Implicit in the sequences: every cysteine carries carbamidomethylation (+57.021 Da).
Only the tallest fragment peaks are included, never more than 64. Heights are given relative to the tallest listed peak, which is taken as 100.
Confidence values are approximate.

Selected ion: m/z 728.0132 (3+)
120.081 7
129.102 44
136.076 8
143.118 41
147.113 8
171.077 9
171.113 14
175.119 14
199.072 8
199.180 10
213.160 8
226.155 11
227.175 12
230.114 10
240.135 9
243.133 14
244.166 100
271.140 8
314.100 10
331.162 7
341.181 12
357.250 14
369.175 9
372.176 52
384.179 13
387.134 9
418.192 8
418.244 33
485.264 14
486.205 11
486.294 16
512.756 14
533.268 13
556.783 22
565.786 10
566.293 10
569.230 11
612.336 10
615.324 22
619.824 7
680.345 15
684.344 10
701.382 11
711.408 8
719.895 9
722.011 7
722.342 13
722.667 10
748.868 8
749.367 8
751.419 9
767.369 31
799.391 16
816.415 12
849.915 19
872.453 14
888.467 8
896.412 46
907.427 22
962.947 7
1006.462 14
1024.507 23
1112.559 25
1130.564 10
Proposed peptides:
  GLSE(-h2o)DTTEETLKESFDGSVR: leaning, 75%
  GLS(-h2o)EDTTEETLKESFDGSVR: doubtful, 10%
These differ only in where the modification sits.
Species: Homo sapiens
Peak assignments (first sequence):
120.081 Imm-F
143.118 a(2)
171.113 b(2)
175.119 y(1)
240.135 b(3)-H2O
314.100 int(SE(-h2o)D)
341.181 a(4)
369.175 b(4)
418.244 y(4)
512.756 y(9)^2+
533.268 y(5)
619.824 y(11)^2+
684.344 y(12)^2+
722.011 parent-H2O^3+
722.342 parent-NH3^3+
748.868 y(13)^2+
749.367 y(13)^2+ 13C
767.369 y(7)
799.391 y(14)^2+
849.915 y(15)^2+
896.412 y(8)
907.427 y(16)^2+
962.947 y(17)^2+
1006.462 y(18)^2+
1024.507 y(9)

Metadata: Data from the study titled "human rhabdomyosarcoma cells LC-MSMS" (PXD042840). The analysed material came from Homo sapiens. Digestion was done with trypsin. These are HCD spectra acquired on Q Exactive HF.